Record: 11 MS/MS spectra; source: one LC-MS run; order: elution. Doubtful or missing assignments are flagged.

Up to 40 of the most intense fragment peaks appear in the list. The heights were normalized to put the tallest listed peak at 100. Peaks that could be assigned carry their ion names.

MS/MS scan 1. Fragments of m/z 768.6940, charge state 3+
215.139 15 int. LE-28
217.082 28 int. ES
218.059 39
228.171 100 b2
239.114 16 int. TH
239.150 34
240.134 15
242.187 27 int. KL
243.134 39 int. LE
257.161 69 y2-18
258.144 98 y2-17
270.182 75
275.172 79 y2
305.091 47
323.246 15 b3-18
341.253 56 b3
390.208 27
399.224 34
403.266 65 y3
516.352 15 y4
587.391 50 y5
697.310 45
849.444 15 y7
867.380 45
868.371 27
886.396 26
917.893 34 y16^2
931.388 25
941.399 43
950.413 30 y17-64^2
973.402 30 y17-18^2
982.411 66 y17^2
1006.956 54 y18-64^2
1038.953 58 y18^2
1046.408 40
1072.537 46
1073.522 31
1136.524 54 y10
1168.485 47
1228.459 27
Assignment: VKLESQ(+0.98)EDTHGDDM(+15.99)DALKQK, probability 0.80; alternatively something unlisted, probability 0.20

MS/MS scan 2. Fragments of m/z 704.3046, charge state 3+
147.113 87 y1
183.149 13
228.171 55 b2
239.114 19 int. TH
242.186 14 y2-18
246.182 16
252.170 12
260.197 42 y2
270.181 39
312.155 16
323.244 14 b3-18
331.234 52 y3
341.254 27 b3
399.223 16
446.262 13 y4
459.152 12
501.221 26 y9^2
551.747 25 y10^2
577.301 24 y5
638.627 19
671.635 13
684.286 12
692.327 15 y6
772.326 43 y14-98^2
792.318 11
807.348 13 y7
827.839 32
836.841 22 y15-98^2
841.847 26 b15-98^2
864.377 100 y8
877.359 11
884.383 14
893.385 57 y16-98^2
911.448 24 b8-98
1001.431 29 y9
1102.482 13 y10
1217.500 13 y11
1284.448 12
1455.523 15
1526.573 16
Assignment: VKLES(+79.97)QEDTHGDDMDALK, probability 0.95
PTMs: phosphorylation on S5
Elemental formula: C83H136N23O37PS
Mass error: -0.3 ppm
From protein: Superoxide dismutase copper/zinc binding domain-containing protein (DPMN_117744, A0A9D4JL19)
Stretches of unproven order: V1-K2, E4-E7

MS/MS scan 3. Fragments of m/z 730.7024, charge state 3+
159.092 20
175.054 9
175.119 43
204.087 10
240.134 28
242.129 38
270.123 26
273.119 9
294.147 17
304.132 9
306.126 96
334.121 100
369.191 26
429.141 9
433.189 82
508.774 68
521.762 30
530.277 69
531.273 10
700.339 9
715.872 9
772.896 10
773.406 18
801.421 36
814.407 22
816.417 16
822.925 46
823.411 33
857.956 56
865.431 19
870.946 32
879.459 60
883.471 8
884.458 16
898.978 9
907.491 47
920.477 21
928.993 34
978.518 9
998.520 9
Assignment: unassigned

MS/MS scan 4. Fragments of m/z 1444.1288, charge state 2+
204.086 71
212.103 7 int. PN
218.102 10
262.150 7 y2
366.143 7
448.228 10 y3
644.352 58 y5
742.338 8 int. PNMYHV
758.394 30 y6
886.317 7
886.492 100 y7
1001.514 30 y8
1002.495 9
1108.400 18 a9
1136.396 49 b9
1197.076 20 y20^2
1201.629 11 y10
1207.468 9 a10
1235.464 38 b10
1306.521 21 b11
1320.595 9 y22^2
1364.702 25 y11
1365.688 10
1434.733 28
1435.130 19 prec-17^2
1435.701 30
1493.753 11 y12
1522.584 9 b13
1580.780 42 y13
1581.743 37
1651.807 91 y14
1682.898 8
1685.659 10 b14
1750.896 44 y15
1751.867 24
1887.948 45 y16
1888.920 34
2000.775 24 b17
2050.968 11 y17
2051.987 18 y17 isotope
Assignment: MDC(+57.02)SPNMYHVASEYTVDKNPVWSR with an M+1 precursor, probability 0.90
PTMs: carbamidomethylation on C3
Elemental formula: C124H184N34O40S3
From protein: Reelin (DPMN_131602, A0A9D4JBC3)
Stretches of unproven order: M1-D2, C3-S4, P5-M7, T15-V16, P20-V21, S23-R24

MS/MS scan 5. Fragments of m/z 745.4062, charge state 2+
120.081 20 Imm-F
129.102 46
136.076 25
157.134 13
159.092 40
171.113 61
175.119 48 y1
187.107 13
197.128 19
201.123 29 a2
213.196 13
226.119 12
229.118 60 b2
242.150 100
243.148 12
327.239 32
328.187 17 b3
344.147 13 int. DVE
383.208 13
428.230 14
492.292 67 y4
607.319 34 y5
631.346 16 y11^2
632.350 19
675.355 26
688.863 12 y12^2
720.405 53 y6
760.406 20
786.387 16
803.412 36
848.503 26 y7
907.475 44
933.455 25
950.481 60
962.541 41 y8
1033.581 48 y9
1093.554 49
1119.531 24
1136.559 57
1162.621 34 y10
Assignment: LDVEANKLDGLFR, probability 0.75; alternatively something unlisted, probability 0.25

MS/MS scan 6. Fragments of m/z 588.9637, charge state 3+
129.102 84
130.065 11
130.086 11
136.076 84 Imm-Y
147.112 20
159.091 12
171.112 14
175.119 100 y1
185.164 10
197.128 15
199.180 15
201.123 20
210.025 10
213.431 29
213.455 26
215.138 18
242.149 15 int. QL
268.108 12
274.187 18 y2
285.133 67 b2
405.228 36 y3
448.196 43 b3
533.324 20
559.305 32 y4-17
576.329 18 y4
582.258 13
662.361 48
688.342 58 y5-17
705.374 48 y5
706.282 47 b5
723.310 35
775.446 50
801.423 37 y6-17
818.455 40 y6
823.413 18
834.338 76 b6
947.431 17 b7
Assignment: FHYEEQLLEK(+43.01)MVR, probability 0.90
PTMs: carbamylation on K10
Elemental formula: C79H121N21O23S
Mass error: +1.6 ppm
Stretches of unproven order: F1-H2

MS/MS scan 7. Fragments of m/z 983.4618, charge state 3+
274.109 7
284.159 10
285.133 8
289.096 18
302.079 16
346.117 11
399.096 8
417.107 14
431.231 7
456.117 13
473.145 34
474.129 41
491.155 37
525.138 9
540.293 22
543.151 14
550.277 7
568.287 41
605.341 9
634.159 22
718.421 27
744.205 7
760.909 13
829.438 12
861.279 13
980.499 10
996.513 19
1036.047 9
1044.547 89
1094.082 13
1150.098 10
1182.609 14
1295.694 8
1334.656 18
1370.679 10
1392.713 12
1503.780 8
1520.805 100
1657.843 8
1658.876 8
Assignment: none found

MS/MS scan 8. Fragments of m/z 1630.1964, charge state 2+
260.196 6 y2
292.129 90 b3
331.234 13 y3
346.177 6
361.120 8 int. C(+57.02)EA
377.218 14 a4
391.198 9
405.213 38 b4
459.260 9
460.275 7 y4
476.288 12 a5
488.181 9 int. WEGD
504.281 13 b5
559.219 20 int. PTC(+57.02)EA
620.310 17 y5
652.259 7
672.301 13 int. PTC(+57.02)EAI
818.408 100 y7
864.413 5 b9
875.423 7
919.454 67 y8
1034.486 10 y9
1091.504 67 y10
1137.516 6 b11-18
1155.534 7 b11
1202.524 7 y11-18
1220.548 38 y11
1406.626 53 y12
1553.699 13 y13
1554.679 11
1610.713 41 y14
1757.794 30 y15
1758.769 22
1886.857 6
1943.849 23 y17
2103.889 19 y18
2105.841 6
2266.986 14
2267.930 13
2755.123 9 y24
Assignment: GYALVGSDTQYC(+57.02)GEFGFWEGDTPTC(+57.02)EAIK with an M+1 precursor, probability 0.90
PTMs: carbamidomethylation on C12 and carbamidomethylation on C25
Elemental formula: C144H204N34O49S2
Stretches of unproven order: G1-A3, G6-T9, Q10-Y11, G13-E14, P23-T24, I28-K29

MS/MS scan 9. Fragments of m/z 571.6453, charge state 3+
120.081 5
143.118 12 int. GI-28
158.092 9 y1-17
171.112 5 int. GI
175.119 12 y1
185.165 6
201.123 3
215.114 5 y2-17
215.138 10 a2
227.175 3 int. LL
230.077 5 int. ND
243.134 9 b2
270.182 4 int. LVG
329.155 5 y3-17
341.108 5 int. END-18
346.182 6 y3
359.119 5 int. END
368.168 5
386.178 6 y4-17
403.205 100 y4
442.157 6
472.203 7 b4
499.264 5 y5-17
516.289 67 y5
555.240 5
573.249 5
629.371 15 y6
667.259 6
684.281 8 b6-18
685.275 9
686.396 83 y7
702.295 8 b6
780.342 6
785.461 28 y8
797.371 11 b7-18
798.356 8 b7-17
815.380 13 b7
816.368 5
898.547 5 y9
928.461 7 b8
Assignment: LENDETLLVGILGNGR, probability 0.75; alternatively something unlisted, probability 0.25

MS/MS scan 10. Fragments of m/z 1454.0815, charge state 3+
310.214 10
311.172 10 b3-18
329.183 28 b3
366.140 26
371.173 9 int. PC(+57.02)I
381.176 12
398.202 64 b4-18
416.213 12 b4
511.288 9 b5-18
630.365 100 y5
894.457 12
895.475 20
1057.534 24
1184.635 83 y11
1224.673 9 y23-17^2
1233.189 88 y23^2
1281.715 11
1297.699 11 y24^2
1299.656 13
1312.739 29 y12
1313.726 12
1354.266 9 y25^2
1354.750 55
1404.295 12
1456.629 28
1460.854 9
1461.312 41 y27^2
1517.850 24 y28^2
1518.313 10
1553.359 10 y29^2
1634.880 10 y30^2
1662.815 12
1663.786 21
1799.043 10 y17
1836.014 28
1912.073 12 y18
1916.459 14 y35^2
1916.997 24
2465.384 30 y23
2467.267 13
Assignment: SQISISNC(+57.02)SDYALN(+0.98)VLEPEIVDLTGSLKKPSGAIEPC(+57.02)ILK, probability 0.75; alternatively something unlisted, probability 0.25

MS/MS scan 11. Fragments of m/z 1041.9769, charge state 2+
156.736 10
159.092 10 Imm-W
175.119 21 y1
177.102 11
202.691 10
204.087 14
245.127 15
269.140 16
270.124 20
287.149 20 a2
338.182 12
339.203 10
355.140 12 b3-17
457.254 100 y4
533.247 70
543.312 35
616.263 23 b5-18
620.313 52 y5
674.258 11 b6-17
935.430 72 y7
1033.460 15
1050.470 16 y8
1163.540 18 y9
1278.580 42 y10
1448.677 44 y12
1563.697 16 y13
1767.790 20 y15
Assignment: QWGFDGLDLDWEYPANR with an M+1 precursor, probability 0.99
PTMs: none
Elemental formula: C96H128N24O29
Stretches of unproven order: Q1-W2, G3-F4, G6-L7, W11-E12, P14-N16

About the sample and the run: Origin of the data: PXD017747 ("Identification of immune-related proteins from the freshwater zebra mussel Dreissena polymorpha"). The origin of the sample is Dreissena polymorpha. The peptides come from proteins digested with trypsin. Instrument | Q Exactive HF.